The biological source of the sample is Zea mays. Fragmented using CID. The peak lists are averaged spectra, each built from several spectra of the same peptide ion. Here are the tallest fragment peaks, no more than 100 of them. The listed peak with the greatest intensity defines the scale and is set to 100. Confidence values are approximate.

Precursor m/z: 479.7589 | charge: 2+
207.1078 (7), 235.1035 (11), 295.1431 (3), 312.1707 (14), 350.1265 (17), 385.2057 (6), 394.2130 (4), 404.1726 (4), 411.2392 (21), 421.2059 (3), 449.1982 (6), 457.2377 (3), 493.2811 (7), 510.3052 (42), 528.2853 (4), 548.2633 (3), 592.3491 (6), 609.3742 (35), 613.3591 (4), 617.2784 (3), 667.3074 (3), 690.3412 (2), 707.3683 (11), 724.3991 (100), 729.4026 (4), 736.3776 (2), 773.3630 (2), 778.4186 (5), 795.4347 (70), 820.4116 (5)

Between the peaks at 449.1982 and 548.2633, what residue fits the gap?
A difference of 99.0651 is observed; it matches valine (V), residue mass 99.0684.

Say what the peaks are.
312.1707 = y2, 411.2392 = y3, 510.3052 = y4, 609.3742 = y5, 724.3991 = y6, 795.4347 = y7, 235.1035 = b2, 350.1265 = b3, 449.1982 = b4, 548.2633 = b5, 295.1431 = y2-NH3, 394.2130 = y3-NH3, 493.2811 = y4-NH3, 592.3491 = y5-NH3, 707.3683 = y6-NH3, 207.1078 = a2, 421.2059 = a4, 385.2057 = internal ADVV

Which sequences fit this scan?
YADVVVHR
Confidence: 99%

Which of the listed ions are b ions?
b2, b3, b4 and b5.

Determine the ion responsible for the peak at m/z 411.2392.
Identity of m/z 411.2392: y3 - the last 3 residues (VHR), charge 1+.